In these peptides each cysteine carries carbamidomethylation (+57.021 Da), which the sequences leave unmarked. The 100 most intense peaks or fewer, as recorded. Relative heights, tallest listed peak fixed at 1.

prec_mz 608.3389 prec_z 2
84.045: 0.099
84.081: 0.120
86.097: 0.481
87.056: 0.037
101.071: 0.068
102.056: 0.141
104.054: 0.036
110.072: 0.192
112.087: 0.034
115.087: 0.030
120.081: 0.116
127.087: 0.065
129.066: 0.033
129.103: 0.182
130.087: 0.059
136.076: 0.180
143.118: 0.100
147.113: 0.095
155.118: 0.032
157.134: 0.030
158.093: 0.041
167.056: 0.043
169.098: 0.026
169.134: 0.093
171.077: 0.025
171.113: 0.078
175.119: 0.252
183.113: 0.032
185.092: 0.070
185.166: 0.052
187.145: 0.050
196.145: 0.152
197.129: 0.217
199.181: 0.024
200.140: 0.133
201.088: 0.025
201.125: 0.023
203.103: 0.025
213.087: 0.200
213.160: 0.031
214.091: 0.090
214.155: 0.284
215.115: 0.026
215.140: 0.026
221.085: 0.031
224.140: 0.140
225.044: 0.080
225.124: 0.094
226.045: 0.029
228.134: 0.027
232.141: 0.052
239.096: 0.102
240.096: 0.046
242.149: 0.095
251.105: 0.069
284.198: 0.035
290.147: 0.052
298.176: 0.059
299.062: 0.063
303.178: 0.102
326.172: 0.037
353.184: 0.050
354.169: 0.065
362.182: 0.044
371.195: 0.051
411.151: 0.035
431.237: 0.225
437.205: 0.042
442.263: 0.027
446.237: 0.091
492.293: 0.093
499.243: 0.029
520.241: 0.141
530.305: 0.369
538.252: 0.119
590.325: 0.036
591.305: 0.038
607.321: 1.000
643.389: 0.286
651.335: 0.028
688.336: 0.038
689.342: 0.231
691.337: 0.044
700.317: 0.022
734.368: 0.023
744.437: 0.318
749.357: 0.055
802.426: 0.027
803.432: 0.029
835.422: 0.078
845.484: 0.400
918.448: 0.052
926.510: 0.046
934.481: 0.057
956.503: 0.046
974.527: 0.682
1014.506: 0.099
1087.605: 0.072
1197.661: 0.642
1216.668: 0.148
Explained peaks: 175.119 y1 | 232.141 y2 | 303.178 y3 | 431.237 y4 | 530.305 y5 | 643.389 y6 | 744.437 y7 | 845.484 y8 | 974.527 y9 | 1087.605 y10 | 242.149 b2 | 371.195 b3 | 158.093 y1-17 | 215.115 y2-17 | 224.140 b2-18 | 225.124 b2-17 | 353.184 b3-18 | 354.169 b3-17 | 101.071 a1 | 214.155 a2 | 129.066 int(AG) | 185.092 int(TT-18) | 185.166 int(LV-28) | 187.145 int(TL-28) | 197.129 int(TL-18) | 200.140 int(VQ-28) | 203.103 int(TT) | 213.160 int(LV) | 215.140 int(TL) | 228.134 int(VQ) | 442.263 int(TLVQ) | 84.045 imm(E-18) | 86.097 imm(L/I) | 102.056 imm(E) | 112.087 imm(R-17)
Proposed peptide: QLETTLVQAGR
Confidence: 0.99
Precursor error: +1.1 ppm; Share of listed intensity explained: 46%; Bonds covered: 10 of 10; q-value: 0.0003; Residues whose order the peaks leave open: none

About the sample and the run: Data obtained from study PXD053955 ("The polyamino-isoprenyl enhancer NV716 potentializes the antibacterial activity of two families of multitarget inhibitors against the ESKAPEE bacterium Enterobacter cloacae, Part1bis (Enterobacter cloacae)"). Organism: Enterobacter cloacae. Sample details: strain: ATCC 23355; material: cell lysate; extract: streptavidin enrichment of click-labelled proteins. The digestion used trypsin. Data acquired on Q Exactive Plus. Processing: isotope clusters collapsed and converted to charge 1; other peaks left as measured.